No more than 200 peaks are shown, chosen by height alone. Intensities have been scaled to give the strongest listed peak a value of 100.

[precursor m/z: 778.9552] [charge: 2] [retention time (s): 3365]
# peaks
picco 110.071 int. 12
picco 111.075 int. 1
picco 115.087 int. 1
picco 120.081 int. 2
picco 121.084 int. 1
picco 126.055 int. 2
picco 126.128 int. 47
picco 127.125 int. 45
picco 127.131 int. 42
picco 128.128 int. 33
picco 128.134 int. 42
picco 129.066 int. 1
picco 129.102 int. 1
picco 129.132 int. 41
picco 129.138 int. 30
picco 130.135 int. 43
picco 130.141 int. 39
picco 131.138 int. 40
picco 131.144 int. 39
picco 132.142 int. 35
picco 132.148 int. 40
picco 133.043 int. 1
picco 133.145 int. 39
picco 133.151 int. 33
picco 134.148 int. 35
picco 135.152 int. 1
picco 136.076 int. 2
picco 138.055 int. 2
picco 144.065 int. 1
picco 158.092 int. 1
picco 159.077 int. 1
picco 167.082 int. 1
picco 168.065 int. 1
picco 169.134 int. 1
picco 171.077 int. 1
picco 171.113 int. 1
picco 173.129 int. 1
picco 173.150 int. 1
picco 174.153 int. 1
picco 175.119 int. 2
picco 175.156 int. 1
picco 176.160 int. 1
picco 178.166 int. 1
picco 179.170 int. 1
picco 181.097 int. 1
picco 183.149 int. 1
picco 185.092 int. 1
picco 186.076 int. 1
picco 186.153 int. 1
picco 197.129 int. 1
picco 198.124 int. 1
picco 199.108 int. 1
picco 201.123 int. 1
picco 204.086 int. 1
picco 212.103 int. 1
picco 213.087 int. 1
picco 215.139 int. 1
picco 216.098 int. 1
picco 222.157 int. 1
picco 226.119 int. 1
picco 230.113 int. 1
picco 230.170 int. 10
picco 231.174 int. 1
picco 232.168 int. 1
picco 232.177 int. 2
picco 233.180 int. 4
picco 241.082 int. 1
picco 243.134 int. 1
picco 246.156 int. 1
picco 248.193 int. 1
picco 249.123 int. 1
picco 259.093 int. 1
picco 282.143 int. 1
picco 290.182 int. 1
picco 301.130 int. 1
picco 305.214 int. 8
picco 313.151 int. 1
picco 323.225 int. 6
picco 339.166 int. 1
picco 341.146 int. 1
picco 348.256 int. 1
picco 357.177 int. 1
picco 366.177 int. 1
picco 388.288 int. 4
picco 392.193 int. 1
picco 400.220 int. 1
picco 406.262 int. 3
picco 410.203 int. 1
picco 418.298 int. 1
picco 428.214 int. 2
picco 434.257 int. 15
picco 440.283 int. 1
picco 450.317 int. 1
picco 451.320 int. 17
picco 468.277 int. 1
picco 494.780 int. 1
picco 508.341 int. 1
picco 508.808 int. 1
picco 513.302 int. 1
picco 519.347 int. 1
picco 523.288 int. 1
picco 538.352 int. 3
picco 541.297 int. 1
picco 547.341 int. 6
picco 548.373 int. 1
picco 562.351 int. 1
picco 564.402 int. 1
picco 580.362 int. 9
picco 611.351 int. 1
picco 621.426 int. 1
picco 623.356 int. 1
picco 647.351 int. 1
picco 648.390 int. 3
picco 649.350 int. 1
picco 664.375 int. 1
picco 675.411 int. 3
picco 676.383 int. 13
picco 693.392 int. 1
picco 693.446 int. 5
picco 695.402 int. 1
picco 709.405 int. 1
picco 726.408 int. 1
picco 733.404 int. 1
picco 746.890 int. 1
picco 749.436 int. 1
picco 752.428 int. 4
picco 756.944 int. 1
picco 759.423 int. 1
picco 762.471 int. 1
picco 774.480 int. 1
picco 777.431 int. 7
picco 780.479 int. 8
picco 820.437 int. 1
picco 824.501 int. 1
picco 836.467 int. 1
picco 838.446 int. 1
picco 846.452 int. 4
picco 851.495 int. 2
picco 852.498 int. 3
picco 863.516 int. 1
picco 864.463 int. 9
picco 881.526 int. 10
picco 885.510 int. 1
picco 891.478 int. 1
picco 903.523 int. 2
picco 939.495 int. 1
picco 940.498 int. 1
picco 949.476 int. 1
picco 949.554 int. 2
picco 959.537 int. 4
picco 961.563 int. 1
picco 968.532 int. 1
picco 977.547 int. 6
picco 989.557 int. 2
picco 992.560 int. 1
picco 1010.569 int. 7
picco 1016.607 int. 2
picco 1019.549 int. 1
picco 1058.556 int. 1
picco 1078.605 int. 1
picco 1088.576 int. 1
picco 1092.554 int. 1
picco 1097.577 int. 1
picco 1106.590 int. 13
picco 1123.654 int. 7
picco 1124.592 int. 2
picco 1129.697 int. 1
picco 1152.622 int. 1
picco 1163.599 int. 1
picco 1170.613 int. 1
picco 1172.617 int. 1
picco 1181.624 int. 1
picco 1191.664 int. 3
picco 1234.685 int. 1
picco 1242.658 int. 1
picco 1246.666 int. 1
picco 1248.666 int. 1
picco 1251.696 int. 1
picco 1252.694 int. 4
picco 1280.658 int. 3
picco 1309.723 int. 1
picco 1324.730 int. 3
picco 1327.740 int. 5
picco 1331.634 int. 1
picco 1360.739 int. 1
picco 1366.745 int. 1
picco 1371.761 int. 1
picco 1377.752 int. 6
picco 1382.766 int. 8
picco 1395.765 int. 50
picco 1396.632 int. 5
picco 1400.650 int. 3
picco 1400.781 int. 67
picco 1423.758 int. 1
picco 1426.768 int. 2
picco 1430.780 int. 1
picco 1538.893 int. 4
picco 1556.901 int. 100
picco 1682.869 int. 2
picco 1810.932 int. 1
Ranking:
* (+304.21)-ELETSLEK(+304.21), probability 0.99
Elemental formula: C56[13C]14H119N11[15N]4O23 | Explained intensity: 73% | From protein: Golgin subfamily A member 4 (Golga4, Q5U4E6) | Residues: 617-624 | Protein's organism: Rattus norvegicus
Marked peaks: 126.128 = tag reporter; 127.125 = tag reporter; 127.131 = tag reporter; 128.128 = tag reporter; 128.134 = tag reporter; 129.132 = tag reporter; 129.138 = tag reporter; 130.135 = tag reporter; 130.141 = tag reporter; 131.138 = tag reporter; 131.144 = tag reporter; 132.142 = tag reporter; 132.148 = tag reporter; 133.145 = tag reporter; 133.151 = tag reporter; 134.148 = tag reporter; 135.152 = tag reporter; 305.214 = tag ion; 406.262 = a1; 434.257 = b1; 451.320 = y1; 519.347 = a2; 547.341 = b2; 562.351 = y2-H2O; 580.362 = y2; 648.390 = a3; 676.383 = b3; 693.446 = y3; 759.423 = b4-H2O; 762.471 = y4-H2O; 836.467 = a5; 846.452 = b5-H2O; 863.516 = y5-H2O; 864.463 = b5; 881.526 = y5; 949.554 = a6; 959.537 = b6-H2O; 977.547 = b6; 992.560 = y6-H2O; 1010.569 = y6; 1088.576 = b7-H2O; 1106.590 = b7; 1123.654 = y7; 1556.901 = precursor

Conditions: Species of origin: Rattus norvegicus. The sample: material: hippocampus; time: young adult (8 weeks old at start); tmt mix: ethanol gavage and water gavage rats; fraction: 18. The proteins underwent trypsin digestion. Mass spectrometer: Q Exactive HF.